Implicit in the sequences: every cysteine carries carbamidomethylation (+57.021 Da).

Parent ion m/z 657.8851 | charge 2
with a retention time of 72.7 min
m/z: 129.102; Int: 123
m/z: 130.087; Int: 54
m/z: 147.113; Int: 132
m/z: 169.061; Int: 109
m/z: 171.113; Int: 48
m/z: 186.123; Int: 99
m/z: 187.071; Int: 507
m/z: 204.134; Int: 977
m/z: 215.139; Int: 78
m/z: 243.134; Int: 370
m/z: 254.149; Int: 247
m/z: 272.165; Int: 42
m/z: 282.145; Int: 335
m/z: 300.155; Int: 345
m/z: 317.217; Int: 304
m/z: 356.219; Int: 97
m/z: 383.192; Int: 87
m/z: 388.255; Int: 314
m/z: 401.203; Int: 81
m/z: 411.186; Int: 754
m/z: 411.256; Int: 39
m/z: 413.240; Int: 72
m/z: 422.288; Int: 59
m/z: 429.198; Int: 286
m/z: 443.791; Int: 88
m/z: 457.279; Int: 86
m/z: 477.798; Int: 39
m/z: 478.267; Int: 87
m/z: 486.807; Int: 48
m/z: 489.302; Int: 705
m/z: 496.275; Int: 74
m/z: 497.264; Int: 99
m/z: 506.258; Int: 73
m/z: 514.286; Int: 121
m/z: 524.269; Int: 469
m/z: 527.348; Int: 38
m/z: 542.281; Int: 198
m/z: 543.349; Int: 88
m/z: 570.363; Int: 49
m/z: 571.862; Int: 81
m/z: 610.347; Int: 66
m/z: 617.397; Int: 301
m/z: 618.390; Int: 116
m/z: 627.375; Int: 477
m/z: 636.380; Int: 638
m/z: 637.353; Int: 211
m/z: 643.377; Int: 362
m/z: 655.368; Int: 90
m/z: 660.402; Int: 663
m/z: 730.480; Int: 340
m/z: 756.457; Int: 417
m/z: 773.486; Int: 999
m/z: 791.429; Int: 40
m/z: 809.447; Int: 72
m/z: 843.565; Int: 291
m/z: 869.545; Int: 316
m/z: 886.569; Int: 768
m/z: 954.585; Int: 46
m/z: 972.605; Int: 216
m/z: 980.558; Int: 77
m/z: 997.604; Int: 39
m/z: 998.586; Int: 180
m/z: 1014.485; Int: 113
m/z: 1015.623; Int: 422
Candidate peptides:
  EGLELLK(+43.01)TAIGK	0.90
Matched intensity: 71%
Bonds covered: 10 of 11
Source protein: Alpha-enolase (ENO1, P06733)
Location: 222-233
Precursor neutral mass: 1313.756 Da
Order not fixed by the main ion series: E1-G2
Assigned peaks:
m/z: 129.102; Int: 123 = y1-H2O+
m/z: 130.087; Int: 54 = y1-NH3+
m/z: 147.113; Int: 132 = y1+
m/z: 169.061; Int: 109 = b2-H2O+
m/z: 171.113; Int: 48 = GL internal
m/z: 186.123; Int: 99 = y2-H2O+
m/z: 187.071; Int: 507 = b2+
m/z: 204.134; Int: 977 = y2+
m/z: 215.139; Int: 78 = LE-CO internal
m/z: 243.134; Int: 370 = LE internal
m/z: 254.149; Int: 247 = unassigned
m/z: 272.165; Int: 42 = unassigned
m/z: 282.145; Int: 335 = b3-H2O+
m/z: 300.155; Int: 345 = b3+
m/z: 317.217; Int: 304 = y3+
m/z: 356.219; Int: 97 = LEL internal
m/z: 383.192; Int: 87 = unassigned
m/z: 388.255; Int: 314 = y4+
m/z: 401.203; Int: 81 = a4+
m/z: 411.186; Int: 754 = b4-H2O+
m/z: 411.256; Int: 39 = unassigned
m/z: 413.240; Int: 72 = GLEL internal
m/z: 422.288; Int: 59 = unassigned
m/z: 429.198; Int: 286 = b4+
m/z: 443.791; Int: 88 = y8++
m/z: 457.279; Int: 86 = LK(+43.01)TA internal
m/z: 477.798; Int: 39 = unassigned
m/z: 478.267; Int: 87 = unassigned
m/z: 486.807; Int: 48 = unassigned
m/z: 489.302; Int: 705 = y5+
m/z: 496.275; Int: 74 = unassigned
m/z: 497.264; Int: 99 = unassigned
m/z: 506.258; Int: 73 = unassigned
m/z: 514.286; Int: 121 = a5+
m/z: 524.269; Int: 469 = b5-H2O+
m/z: 527.348; Int: 38 = unassigned
m/z: 542.281; Int: 198 = b5+
m/z: 543.349; Int: 88 = unassigned
m/z: 570.363; Int: 49 = unassigned
m/z: 571.862; Int: 81 = unassigned
m/z: 610.347; Int: 66 = unassigned
m/z: 617.397; Int: 301 = unassigned
m/z: 618.390; Int: 116 = unassigned
m/z: 627.375; Int: 477 = unassigned
m/z: 636.380; Int: 638 = unassigned
m/z: 637.353; Int: 211 = b6-H2O+
m/z: 643.377; Int: 362 = y6-NH3+
m/z: 655.368; Int: 90 = b6+
m/z: 660.402; Int: 663 = y6+
m/z: 730.480; Int: 340 = unassigned
m/z: 756.457; Int: 417 = y7-NH3+
m/z: 773.486; Int: 999 = y7+
m/z: 791.429; Int: 40 = unassigned
m/z: 809.447; Int: 72 = unassigned
m/z: 843.565; Int: 291 = unassigned
m/z: 869.545; Int: 316 = y8-NH3+
m/z: 886.569; Int: 768 = y8+
m/z: 954.585; Int: 46 = unassigned
m/z: 972.605; Int: 216 = unassigned
m/z: 980.558; Int: 77 = unassigned
m/z: 997.604; Int: 39 = y9-H2O+
m/z: 998.586; Int: 180 = y9-NH3+
m/z: 1014.485; Int: 113 = unassigned
m/z: 1015.623; Int: 422 = unassigned

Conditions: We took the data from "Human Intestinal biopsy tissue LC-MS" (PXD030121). Sampled organism(s): Homo sapiens. The sample: material: colon biopsy tissue; clinical group: severe ulcerative colitis; treatment: none (no infliximab history). For digestion, trypsin was used. Instrument = Orbitrap Exploris 480; fragmentation = HCD.